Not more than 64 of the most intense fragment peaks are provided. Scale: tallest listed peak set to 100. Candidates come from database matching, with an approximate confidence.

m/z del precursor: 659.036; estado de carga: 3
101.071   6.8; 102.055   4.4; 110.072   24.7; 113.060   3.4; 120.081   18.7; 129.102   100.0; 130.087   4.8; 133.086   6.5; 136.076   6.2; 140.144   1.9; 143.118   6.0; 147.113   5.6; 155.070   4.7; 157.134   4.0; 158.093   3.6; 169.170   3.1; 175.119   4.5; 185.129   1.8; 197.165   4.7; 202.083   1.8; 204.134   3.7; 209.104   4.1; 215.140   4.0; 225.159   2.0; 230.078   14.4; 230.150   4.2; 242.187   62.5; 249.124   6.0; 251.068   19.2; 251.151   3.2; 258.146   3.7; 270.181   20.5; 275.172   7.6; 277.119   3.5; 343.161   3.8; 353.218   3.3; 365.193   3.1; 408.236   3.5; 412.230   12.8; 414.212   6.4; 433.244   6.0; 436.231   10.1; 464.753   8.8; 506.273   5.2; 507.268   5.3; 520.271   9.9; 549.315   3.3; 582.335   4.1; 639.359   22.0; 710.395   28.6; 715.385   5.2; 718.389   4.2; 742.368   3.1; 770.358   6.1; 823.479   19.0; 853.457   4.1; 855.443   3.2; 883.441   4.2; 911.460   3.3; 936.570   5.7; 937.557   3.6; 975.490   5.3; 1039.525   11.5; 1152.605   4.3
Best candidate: (cam)-VLYLHNNQLLAGGLHAGK
Certainty: moderate
Other contenders: -
Precursor neutral mass: 1974.086 Da
Annotated peaks: 147.11 = y1 +K, 204.13 = y2 +G, 275.17 = y3 +A, 412.23 = y4 +H, 582.34 = y6 +GL, 639.36 = y7 +G, 710.40 = y8 +A, 823.48 = y9 +L, 936.57 = y10 +L, 715.39 = y14 2+, 853.46 = y16 2+ +YL, 270.18 = b2 +(cam)-VL, 433.24 = b3 +Y, 1039.53 = b8, 520.27 = b8 2+, 1152.61 = b9 +L, 130.09 = y1-NH3, 258.15 = y3-NH3, 129.10 = a1, 242.19 = a2, 157.13 = int LA-CO, 185.13 = int LA, 209.10 = int HA, 251.15 = int LH, 365.19 = int LHN, 414.21 = int YLH, 101.07 = immonium Q, 110.07 = immonium H, 136.08 = immonium Y

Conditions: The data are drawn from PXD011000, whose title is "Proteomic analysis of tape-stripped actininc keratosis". The analysed material came from Homo sapiens. Sample details: material: skin stratum corneum (tape strip); clinical group: actinic keratosis lesion. The protease here was trypsin. Measured on Q Exactive (HCD).